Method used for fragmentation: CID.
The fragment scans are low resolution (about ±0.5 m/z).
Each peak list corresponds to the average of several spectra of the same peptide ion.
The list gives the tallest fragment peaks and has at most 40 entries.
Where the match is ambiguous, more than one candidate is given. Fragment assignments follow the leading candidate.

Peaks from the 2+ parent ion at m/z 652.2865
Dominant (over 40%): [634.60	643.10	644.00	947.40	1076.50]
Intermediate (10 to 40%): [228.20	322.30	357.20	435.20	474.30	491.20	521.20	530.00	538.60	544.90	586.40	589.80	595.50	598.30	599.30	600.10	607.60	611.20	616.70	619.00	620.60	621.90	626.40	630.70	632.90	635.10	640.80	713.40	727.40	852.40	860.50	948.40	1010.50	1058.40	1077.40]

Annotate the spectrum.
b2 = 228.20; y2 = 322.30; b3 = 357.20; y3 = 435.20; y7^2 = 474.30; y9^2 = 595.50; y4 = 598.30; precursor-H2O^2 = 643.10; y5 = 713.40; b7-NH3 = 852.40; y6 = 860.50; y7 = 947.40; y7 M+1 = 948.40; y8-H2O = 1058.40; y8 = 1076.50; y8 M+1 = 1077.40

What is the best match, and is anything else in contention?
1) NLESM(+15.99)DYLM(+15.99)R (prob. 99%)